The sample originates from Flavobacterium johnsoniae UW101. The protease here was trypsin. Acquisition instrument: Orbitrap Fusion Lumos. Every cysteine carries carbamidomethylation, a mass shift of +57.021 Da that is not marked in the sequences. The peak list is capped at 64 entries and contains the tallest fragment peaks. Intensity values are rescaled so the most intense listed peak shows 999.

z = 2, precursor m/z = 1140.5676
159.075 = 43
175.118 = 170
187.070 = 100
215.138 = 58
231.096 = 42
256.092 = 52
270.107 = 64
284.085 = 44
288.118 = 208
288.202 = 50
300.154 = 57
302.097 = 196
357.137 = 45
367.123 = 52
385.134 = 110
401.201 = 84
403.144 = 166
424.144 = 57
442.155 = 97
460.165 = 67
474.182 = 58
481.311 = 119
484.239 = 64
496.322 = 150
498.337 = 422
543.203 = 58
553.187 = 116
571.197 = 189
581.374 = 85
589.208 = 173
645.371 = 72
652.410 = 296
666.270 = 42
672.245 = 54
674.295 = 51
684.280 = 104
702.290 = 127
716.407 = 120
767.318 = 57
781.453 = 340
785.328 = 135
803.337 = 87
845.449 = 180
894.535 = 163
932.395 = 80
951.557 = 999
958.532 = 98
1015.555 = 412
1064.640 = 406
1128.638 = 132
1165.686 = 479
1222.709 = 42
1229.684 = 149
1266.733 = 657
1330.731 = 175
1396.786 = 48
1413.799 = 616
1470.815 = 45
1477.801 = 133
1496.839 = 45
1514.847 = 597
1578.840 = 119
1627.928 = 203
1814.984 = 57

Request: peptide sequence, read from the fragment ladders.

The neutral mass is 2279.121 Da for the 2+ precursor at m/z 1140.5676.

Beginning at water plus a proton (19.018), read the y ions from the C-terminus:
y1 175.118: +156.100 = R
y2 288.202: +113.084 = L/I
y4 498.337: +210.135 = a gap (could be L/I + P, in either order)
y5 645.371: +147.034 = M(+15.99)
y6 716.407: +71.036 = A
y7 845.449: +129.042 = E
y8 958.532: +113.083 = L/I
y9 1015.555: +57.023 = G
y10 1128.638: +113.083 = L/I
y11 1229.684: +101.046 = T
y12 1330.731: +101.047 = T
y13 1477.801: +147.070 = F
y14 1578.840: +101.039 = T
Last y ion to MH+: 701.29 = a stretch of undetermined residues

For the b series, read from the N-terminus and start from a proton (1.007):
b(n) 302.097: +301.090 = a gap (could be D + W, in either order)
b(n) 403.144: +101.047 = T
b(n) 460.165: +57.021 = G
b(n) 589.208: +129.043 = E
b(n) 702.290: +113.082 = L/I
b(n) 803.337: +101.047 = T

These steps get as far as [301.090 Da]TGELTFTTLGLEAM(ox)[210.135 Da]LR, leaving the gaps open. L = Leu or Ile.

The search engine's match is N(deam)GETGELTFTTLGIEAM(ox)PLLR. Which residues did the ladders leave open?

N(deam)GE weighs 301.091, for the gap of 301.090.
PL weighs 210.137, for the gap of 210.135.
The whole peptide comes to 2279.136 Da, against 2279.121 measured.

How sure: confident
Fragment assignments: 175.118 is y1 | 270.107 is int(GET-H2O) | 284.085 is b3-H2O | 288.118 is int(GET) | 288.202 is y2 | 300.154 is int(GEL) | 302.097 is b3 | 385.134 is b4-H2O | 401.201 is int(TGEL) | 403.144 is b4 | 442.155 is b5-H2O | 460.165 is b5 | 481.311 is y4-NH3 | 498.337 is y4 | 571.197 is b6-H2O | 581.374 is y5-CH4SO | 589.208 is b6 | 645.371 is y5 | 652.410 is y6-CH4SO | 674.295 is a7 | 684.280 is b7-H2O | 702.290 is b7 | 716.407 is y6 | 781.453 is y7-CH4SO | 785.328 is b8-H2O | 803.337 is b8 | 845.449 is y7 | 894.535 is y8-CH4SO | 932.395 is b9-H2O | 951.557 is y9-CH4SO | 958.532 is y8 | 1015.555 is y9 | 1064.640 is y10-CH4SO | 1128.638 is y10 | 1165.686 is y11-CH4SO | 1229.684 is y11 | 1266.733 is y12-CH4SO | 1330.731 is y12 | 1413.799 is y13-CH4SO | 1477.801 is y13 | 1514.847 is y14-CH4SO | 1578.840 is y14 | 1627.928 is y15-CH4SO